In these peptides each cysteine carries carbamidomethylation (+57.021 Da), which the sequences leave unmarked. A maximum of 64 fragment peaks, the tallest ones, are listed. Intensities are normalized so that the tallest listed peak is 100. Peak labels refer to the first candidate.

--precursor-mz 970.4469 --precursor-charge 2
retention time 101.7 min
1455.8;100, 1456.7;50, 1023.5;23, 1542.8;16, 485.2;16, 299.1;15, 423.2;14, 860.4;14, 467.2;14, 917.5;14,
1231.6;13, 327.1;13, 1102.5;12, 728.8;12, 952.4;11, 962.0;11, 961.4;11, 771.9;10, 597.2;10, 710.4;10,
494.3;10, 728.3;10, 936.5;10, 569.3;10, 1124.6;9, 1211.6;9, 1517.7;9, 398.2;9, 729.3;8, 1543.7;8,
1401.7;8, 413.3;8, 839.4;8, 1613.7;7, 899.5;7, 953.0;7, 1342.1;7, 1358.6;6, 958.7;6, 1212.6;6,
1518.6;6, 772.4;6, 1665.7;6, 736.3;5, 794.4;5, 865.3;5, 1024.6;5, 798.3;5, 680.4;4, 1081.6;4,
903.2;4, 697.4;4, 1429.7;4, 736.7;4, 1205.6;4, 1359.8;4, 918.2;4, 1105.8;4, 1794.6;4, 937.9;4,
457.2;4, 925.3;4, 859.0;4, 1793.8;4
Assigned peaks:
mz,ion
423.2,y3
494.3,y4
736.3,y6
865.3,y7
936.5,y8
1023.5,y9
1124.6,y10
1211.6,y11
1358.6,y12
1455.8,y13
728.8,y13^2+
1542.8,y14
771.9,y14^2+
1613.7,y15
327.1,b2
398.2,b3
485.2,b4
729.3,b6
917.5,b8
1517.7,b14
1793.8,b16
467.2,b4-18
798.3,b7-18
899.5,b8-18
299.1,a2
457.2,a4
961.4,p-18^2+
1024.6,y9 iso1
1212.6,y11 iso1
1359.8,y12 iso1
1456.7,y13 iso1
1518.6,b14 iso1
1543.7,y14 iso1
1794.6,b16 iso1
Peptide call: YYASPFSTSAEELAFEK
Confidence: very strong
Other candidates: none found
Modifications: none
Molecular formula: C90H126N18O30
Monoisotopic mass: 1938.8887 Da
Mass error: -4.9 ppm
Protein's organism: Prymnesium parvum

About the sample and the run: The sample comes from Prymnesium parvum. Digested with trypsin. Spectra were recorded on Orbitrap Fusion using CID fragmentation. Fragment tolerance: 0.5 m/z.